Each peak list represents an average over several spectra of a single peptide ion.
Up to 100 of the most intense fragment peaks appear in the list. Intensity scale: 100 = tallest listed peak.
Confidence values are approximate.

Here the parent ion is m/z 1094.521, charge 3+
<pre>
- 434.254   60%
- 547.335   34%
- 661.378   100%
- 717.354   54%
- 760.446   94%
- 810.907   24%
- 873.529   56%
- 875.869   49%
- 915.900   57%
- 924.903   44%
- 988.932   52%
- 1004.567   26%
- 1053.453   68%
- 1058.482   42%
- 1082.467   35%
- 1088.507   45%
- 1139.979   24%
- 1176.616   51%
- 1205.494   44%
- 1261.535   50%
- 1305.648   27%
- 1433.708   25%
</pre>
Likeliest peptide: FVTSDGHNTVGSTTEESVQEGDMIVNLSSIK
P(correct): 90%
Elemental formula: C137H221N37O54S | Residues the ladder does not order: F1-V10, G11-V18, G21-D22, S28-K31
Ion assignments: 434.254 [y(4)]; 547.335 [y(5)]; 661.378 [y(6)]; 717.354 [y(13)²⁺]; 760.446 [y(7)]; 873.529 [y(8)]; 915.900 [b(18)-H2O²⁺]; 924.903 [b(18)²⁺]; 988.932 [b(19)²⁺]; 1004.567 [y(9)]; 1053.453 [b(20)²⁺]; 1058.482 [b(10)]; 1088.507 [prec-H2O³⁺]; 1176.616 [y(11)]; 1261.535 [b(24)²⁺]; 1305.648 [y(12)]; 1433.708 [y(13)]

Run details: Sample source (organism): Zea mays. Which fragmentation method? CID.